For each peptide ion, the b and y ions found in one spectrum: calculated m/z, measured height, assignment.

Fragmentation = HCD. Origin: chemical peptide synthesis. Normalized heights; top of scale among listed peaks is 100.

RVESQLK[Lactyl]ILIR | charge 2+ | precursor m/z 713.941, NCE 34
<peaks>
• 175.119[100%] = y(1)
• 288.203[7%] = y(2)
• 385.219[11%] = b(3)
• 457.259[9%] = b(7)++
• 472.251[10%] = b(4)
• 600.310[6%] = b(5)
• 713.394[26%] = b(6)
• 827.571[5%] = y(6)
• 913.510[14%] = b(7)
• 1026.594[18%] = b(8)
• 1042.662[16%] = y(8)
• 1139.678[15%] = b(9)
• 1171.704[8%] = y(9)
• 1252.762[13%] = b(10)
• 1270.773[17%] = y(10)
</peaks>

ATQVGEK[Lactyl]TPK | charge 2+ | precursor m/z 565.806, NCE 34
<peaks>
• 147.113[15%] = y(1)
• 173.092[15%] = b(2)
• 244.166[42%] = y(2)
• 301.151[17%] = b(3)
• 345.213[19%] = y(3)
• 366.200[3%] = y(6)++
• 400.219[4%] = b(4)
• 415.735[1%] = y(7)++
• 545.329[16%] = y(4)
• 674.372[14%] = y(5)
• 731.393[100%] = y(6)
• 830.462[58%] = y(7)
• 958.520[11%] = y(8)
• 984.500[1%] = b(9)
</peaks>

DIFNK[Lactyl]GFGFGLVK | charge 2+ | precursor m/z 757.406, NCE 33
<peaks>
• 147.113[22%] = y(1)
• 229.118[44%] = b(2)
• 246.181[23%] = y(2)
• 359.265[6%] = y(3)
• 376.187[10%] = b(3)
• 416.287[27%] = y(4)
• 490.230[7%] = b(4)
• 512.795[5%] = y(9)++
• 563.355[10%] = y(5)
• 569.816[1%] = y(10)++
• 620.377[41%] = y(6)
• 690.346[16%] = b(5)
• 747.367[2%] = b(6)
• 767.445[24%] = y(7)
• 824.466[100%] = y(8)
• 1024.583[38%] = y(9)
• 1138.625[27%] = y(10)
• 1285.694[18%] = y(11)
</peaks>

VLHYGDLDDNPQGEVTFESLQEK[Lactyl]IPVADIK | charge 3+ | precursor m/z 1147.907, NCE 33
<peaks>
• 147.113[21%] = y(1)
• 260.197[18%] = y(2)
• 350.219[15%] = b(3)
• 375.224[18%] = y(3)
• 446.261[21%] = y(4)
• 642.382[100%] = y(6)
• 755.466[15%] = y(7)
• 1028.468[9%] = b(9)
• 1084.625[11%] = y(9)
• 1142.511[29%] = b(10)
</peaks>

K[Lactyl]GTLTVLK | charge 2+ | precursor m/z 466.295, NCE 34
<peaks>
• 147.113[100%] = y(1)
• 258.145[41%] = b(2)
• 260.197[59%] = y(2)
• 359.193[32%] = b(3)
• 359.265[16%] = y(3)
• 460.313[27%] = y(4)
• 472.277[15%] = b(4)
• 573.324[5%] = b(5)
• 573.397[17%] = y(5)
• 672.393[12%] = b(6)
• 674.445[30%] = y(6)
• 731.466[87%] = y(7)
</peaks>

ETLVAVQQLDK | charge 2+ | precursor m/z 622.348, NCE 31
<peaks>
• 147.113[21%] = y(1)
• 231.098[24%] = b(2)
• 262.140[13%] = y(2)
• 344.182[18%] = b(3)
• 365.708[2%] = y(6)++
• 375.224[10%] = y(3)
• 443.250[8%] = b(4)
• 450.761[3%] = y(8)++
• 503.282[12%] = y(4)
• 507.303[2%] = y(9)++
• 514.287[6%] = b(5)
• 631.341[24%] = y(5)
• 730.409[38%] = y(6)
• 741.414[1%] = b(7)
• 801.446[100%] = y(7)
• 869.473[1%] = b(8)
• 900.515[47%] = y(8)
• 1013.599[12%] = y(9)
• 1097.584[1%] = b(10)
• 1114.647[2%] = y(10)
</peaks>

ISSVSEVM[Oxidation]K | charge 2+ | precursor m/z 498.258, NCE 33
<peaks>
• 147.113[7%] = y(1)
• 201.123[47%] = b(2)
• 288.155[4%] = b(3)
• 294.148[48%] = y(2)
• 354.683[2%] = y(6)++
• 393.217[29%] = y(3)
• 474.256[2%] = b(5)
• 522.259[10%] = y(4)
• 609.291[75%] = y(5)
• 708.360[22%] = y(6)
• 795.392[81%] = y(7)
• 882.424[100%] = y(8)
</peaks>

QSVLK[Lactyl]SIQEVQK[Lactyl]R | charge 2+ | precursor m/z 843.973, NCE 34
<peaks>
• 175.119[21%] = y(1)
• 216.098[12%] = b(2)
• 315.166[23%] = b(3)
• 358.203[3%] = b(6)++
• 375.235[6%] = y(2)
• 428.250[7%] = b(4)
• 503.294[14%] = y(3)
• 602.362[13%] = y(4)
• 715.398[2%] = b(6)
• 731.405[15%] = y(5)
• 859.463[34%] = y(6)
• 972.547[24%] = y(7)
• 1059.579[100%] = y(8)
• 1259.695[51%] = y(9)
• 1372.779[31%] = y(10)
• 1471.848[9%] = y(11)
• 1558.880[2%] = y(12)
</peaks>

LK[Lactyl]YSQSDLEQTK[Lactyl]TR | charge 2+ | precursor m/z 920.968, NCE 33
<peaks>
• 175.119[23%] = y(1)
• 276.167[4%] = y(2)
• 314.207[100%] = b(2)
• 476.283[2%] = y(3)
• 477.271[5%] = b(3)
• 577.330[5%] = y(4)
• 705.389[6%] = y(5)
• 834.432[5%] = y(6)
• 947.516[6%] = y(7)
• 1062.543[2%] = y(8)
• 1149.575[8%] = y(9)
• 1364.665[7%] = y(11)
• 1365.653[22%] = b(11)
• 1527.729[7%] = y(12)
</peaks>